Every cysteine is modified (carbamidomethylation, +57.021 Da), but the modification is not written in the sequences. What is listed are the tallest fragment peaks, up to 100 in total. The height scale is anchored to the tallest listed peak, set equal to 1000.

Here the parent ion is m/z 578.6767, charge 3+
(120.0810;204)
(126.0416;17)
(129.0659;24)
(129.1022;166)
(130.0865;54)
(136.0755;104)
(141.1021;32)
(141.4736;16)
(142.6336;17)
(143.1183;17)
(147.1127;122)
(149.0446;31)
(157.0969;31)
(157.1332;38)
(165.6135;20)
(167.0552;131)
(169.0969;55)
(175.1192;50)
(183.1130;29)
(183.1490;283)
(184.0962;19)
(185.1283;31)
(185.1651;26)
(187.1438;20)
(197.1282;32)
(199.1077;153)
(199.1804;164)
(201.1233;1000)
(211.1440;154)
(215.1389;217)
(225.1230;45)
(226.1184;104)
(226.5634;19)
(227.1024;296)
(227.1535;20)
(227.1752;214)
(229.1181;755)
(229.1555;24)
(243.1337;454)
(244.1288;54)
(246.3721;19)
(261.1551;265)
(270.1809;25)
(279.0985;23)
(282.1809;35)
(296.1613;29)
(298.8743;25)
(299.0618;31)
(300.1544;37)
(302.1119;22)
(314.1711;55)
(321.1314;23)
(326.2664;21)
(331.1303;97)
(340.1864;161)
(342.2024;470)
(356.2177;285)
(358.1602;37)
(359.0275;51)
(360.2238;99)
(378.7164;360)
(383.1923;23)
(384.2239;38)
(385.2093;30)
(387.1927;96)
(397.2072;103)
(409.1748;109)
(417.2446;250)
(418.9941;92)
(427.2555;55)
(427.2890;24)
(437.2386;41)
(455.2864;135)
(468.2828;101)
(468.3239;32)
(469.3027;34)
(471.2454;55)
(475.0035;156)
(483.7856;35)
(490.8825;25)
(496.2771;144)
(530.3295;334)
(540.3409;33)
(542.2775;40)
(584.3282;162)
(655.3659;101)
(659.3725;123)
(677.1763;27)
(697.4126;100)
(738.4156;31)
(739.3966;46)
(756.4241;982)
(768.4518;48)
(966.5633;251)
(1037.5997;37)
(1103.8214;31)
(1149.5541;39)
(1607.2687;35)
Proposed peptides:
- DLLIEIAPIPEIGVNK	50%
- DLLIEIAPLPEIGVNK	50%
Measured neutral mass: 1733.008 Da
Identified fragments (top candidate): 129.1022 (y1-H2O); 130.0865 (y1-NH3); 141.1021 (int. AP-CO); 147.1127 (y1); 157.0969 (int. GV); 157.1332 (int. IA-CO); 169.0969 (int. AP); 183.1490 (int. PI-CO); 185.1283 (int. IA); 199.1077 (int. PE-CO); 199.1804 (int. LL-CO); 201.1233 (a2); 211.1440 (int. PI); 215.1389 (int. IE-CO); 225.1230 (int. IE-H2O); 227.1024 (int. PE); 227.1752 (int. LL); 229.1181 (b2); 243.1337 (int. IE); 244.1288 (y2-NH3); 261.1551 (y2); 270.1809 (int. IGV); 282.1809 (int. IAP); 296.1613 (int. EIA-H2O); 300.1544 (int. EIG); 314.1711 (int. EIA); 340.1864 (int. IPE); 342.2024 (b3); 356.2177 (int. LIE); 360.2238 (y3); 378.7164 (y7²⁺); 384.2239 (int. IGVN); 397.2072 (int. PEIG); 417.2446 (y4); 427.2555 (int. IEIA); 427.2890 (a4); 437.2386 (int. PIPE); 455.2864 (b4); 469.3027 (int. LLIE); 483.7856 (y9²⁺); 496.2771 (int. PEIGV); 530.3295 (y5); 584.3282 (b5); 659.3725 (y6); 697.4126 (b6); 738.4156 (y7-H2O); 739.3966 (y7-NH3); 756.4241 (y7); 768.4518 (b7); 966.5633 (y9); 1037.5997 (y10)

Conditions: Peptides were produced with trypsin as the protease. Precursors were fragmented using HCD; instrument: Q Exactive.